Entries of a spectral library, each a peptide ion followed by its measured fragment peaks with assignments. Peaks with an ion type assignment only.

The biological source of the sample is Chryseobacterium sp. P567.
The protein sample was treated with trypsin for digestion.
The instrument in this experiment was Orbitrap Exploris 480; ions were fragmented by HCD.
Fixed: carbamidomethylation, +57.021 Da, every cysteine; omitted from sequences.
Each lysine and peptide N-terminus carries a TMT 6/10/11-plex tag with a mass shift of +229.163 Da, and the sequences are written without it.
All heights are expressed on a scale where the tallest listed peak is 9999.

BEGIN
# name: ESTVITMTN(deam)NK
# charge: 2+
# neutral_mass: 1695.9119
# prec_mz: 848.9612
Product m/z | Rel. Int. | ion
---: | ---: | ---:
230.170 | 5764 | tag ion
331.217 | 963 | a1
359.212 | 2142 | b1
376.276 | 1974 | y1
418.250 | 247 | a2
446.244 | 934 | b2
473.292 | 529 | y2-NH3
490.318 | 9999 | y2
519.297 | 703 | a3
529.282 | 457 | b3-H2O
547.292 | 2425 | b3
588.320 | 174 | y3-NH3
605.345 | 2778 | y3
618.365 | 1034 | a4
628.349 | 386 | b4-H2O
646.360 | 4402 | b4
706.392 | 1552 | y4
731.447 | 398 | a5
759.444 | 3080 | b5
832.499 | 148 | a6
837.432 | 1056 | y5
839.953 | 1641 | parent-H2O++
842.479 | 536 | b6-H2O
860.490 | 1598 | b6
921.450 | 221 | y6-NH3
938.479 | 2391 | y6
973.522 | 419 | b7-H2O
991.534 | 927 | b7
1051.566 | 1625 | y7
1074.561 | 194 | b8-H2O
1092.578 | 958 | b8
1150.634 | 638 | y8
1189.593 | 289 | b9-H2O
1207.608 | 3304 | b9
1251.677 | 495 | y9
1338.717 | 786 | y10
END
ID confidence: 0.99